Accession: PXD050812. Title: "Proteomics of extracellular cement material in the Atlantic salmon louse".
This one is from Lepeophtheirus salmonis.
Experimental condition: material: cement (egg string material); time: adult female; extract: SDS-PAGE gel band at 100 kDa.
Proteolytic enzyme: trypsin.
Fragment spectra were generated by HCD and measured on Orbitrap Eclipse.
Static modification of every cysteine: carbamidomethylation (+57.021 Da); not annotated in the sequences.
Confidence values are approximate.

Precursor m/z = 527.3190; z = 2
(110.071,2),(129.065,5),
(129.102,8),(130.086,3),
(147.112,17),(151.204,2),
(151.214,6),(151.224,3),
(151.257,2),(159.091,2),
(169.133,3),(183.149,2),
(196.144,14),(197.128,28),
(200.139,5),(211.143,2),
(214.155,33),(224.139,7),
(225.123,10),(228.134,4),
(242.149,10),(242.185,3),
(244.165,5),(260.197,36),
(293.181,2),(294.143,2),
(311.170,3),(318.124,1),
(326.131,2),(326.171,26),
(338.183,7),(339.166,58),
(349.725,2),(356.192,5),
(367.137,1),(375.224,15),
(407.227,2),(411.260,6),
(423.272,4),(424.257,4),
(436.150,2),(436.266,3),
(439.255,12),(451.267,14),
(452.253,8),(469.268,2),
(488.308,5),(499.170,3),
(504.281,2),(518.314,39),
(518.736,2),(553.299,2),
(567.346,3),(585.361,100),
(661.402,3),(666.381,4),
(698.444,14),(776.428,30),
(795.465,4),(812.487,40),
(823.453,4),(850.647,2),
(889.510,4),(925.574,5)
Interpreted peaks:
147.112 y1 +K
260.197 y2 +I
375.224 y3 +D
488.308 y4 +I
585.361 y5 +P
293.181 y5++
698.444 y6 +L
349.725 y6++
812.487 y7 +N
925.574 y8 +I
242.149 b2 +QI
356.192 b3 +N
129.102 y1-H2O
130.086 y1-NH3
242.185 y2-H2O
567.346 y5-H2O
795.465 y7-NH3
224.139 b2-H2O
225.123 b2-NH3
338.183 b3-H2O
339.166 b3-NH3
451.267 b4-H2O
452.253 b4-NH3
661.402 b6-H2O
776.428 b7-H2O
889.510 b8-H2O
214.155 a2
518.314 p-H2O++
183.149 int LP-CO
200.139 int IN-CO
211.143 int LP
228.134 int IN
326.171 int PID
439.255 int LPID
Proposed sequence: QINLPIDIK
Chance of being right: 99%
Mods: none
Molecular formula: C48H84N12O14
Calculated monoisotopic mass: 1052.6230 Da
Precursor mass error: +0.4 ppm
Backbone bonds with an ion: 8 of 8
Precursor neutral mass: 1052.623 Da